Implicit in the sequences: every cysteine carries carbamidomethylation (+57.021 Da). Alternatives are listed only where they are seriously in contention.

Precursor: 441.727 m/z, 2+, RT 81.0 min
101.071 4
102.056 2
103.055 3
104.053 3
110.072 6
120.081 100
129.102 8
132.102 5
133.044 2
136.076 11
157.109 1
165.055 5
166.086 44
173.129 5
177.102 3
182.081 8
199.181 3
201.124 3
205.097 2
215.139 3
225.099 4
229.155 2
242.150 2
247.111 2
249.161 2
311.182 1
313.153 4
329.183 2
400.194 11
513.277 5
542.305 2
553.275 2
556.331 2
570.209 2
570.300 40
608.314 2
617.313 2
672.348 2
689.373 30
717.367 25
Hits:
* RQDLGFF: good
* QDRIGFF: speculative
Different peptides fit this precursor.
Molecular formula: C41H59N11O11; Theoretical neutral mass: 881.4396 Da; Backbone bonds with an ion: 4 of 6; Source protein: Antigen peptide transporter 2 (TAP2, Q03519); Residues: 235-241; Organism: Homo sapiens; Measured neutral mass: 881.439 Da
Interpreted peaks, assuming the first: 166.086 [y1 +F] | 313.153 [y2 +F] | 400.194 [b3 +RQD] | 513.277 [b4 +L] | 570.300 [b5 +G] | 717.367 [b6 +F] | 553.275 [b5-NH3] | 542.305 [a5] | 689.373 [a6] | 177.102 [internal-GF-CO] | 205.097 [internal-GF] | 101.071 [imm Q] | 120.081 [imm F]

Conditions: organism=Homo sapiens. Experimental condition: material: prefrontal cortex, sarkosyl-insoluble filament extract; clinical group: FTLD-TDP type C; extract: sarkosyl-insoluble, chymotrypsin digest; fraction: 3. The proteins underwent chymotrypsin digestion. Spectra were acquired by HCD fragmentation; the instrument was Q Exactive Plus.